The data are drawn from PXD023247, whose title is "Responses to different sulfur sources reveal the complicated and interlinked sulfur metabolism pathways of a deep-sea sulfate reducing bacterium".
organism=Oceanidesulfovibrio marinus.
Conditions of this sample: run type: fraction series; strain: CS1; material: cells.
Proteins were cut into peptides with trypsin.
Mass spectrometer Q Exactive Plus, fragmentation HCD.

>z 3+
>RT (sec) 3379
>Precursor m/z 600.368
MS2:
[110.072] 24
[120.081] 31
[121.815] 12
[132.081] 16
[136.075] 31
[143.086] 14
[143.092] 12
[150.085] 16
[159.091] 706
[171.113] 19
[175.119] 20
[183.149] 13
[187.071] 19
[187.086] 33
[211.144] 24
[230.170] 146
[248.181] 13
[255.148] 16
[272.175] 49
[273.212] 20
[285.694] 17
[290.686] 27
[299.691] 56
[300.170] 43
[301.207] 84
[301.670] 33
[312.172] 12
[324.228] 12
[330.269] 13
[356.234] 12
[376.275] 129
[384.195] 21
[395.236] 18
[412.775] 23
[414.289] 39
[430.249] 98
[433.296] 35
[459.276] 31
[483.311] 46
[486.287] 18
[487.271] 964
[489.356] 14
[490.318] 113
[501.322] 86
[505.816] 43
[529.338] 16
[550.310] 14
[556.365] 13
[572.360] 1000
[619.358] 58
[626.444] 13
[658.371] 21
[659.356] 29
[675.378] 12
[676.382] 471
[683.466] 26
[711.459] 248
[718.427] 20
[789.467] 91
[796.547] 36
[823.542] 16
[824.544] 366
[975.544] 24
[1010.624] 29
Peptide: (tmt)-AISPILWLGENK(tmt)
Certainty: 99%
Alternative assignments: none found
Modifications: a TMT 6/10/11-plex tag on the N-terminus and a TMT 6/10/11-plex tag on K12
Formula: C79[13C]8H141N17[15N]2O21
Calculated monoisotopic mass: 1798.0759 Da
Cleavages seen: 10 of 11
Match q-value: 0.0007
Cleavage: one end was not made by the enzyme
Order not shown by the fragments: P4-I5
Fragment assignments: immonium W 159.091 | y4 676.382 | b6 824.544 | b5 711.459 | intact tag 230.170 | y1 376.275 | y2 490.318 | y5 789.467 | b3 501.322 | b1 301.207 | y3 619.358 | internal LW-CO 272.175 | b3-H2O 483.311 | internal LW 300.170 | b2 414.289 | a6 796.547 | y3-NH3^2 301.670 | b7 1010.624 | y4-NH3 659.356 | a5 683.466 | y6 975.544 | internal PI 211.144 | y4-H2O 658.371 | a1 273.212 | internal LG 171.113 | internal GE 187.071 | y5^2 395.236 | internal PI-CO 183.149 | internal PIL 324.228